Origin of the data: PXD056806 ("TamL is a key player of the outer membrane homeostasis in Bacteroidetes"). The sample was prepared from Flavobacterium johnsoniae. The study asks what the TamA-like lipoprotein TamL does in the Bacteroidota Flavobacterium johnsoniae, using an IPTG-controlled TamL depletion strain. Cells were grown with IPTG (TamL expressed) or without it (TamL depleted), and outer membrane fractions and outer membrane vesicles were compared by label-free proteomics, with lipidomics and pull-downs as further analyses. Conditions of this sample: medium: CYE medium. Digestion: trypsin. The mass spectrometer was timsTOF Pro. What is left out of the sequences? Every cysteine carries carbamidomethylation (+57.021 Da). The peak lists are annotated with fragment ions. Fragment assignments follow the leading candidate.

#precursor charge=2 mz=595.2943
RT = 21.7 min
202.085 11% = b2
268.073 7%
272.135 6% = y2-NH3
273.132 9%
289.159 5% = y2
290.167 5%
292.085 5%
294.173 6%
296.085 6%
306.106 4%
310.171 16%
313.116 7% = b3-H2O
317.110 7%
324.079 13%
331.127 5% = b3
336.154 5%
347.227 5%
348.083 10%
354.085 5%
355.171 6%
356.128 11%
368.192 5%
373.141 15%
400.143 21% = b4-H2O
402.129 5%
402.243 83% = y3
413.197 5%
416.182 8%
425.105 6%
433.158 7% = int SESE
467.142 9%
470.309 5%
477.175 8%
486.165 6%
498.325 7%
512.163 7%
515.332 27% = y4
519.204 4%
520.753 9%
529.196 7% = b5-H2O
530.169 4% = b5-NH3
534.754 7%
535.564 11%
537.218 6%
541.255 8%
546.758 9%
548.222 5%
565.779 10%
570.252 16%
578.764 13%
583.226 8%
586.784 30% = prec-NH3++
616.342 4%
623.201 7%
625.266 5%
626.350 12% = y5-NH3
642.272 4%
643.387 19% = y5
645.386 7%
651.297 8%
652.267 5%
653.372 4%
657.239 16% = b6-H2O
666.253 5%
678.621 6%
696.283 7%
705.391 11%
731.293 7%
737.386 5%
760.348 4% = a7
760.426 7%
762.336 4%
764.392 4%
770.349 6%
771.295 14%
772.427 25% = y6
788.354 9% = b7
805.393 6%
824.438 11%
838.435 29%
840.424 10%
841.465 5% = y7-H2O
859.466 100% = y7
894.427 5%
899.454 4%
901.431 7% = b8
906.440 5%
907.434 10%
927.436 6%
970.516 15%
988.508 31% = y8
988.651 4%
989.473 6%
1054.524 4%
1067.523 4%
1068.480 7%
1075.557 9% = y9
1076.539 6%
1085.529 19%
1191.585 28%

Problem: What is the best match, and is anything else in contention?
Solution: NSESEQILNR 0.99

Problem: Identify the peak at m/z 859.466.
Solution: The ion at m/z 859.466 is y7, corresponding to the last 7 residues (SEQILNR), charge 1+.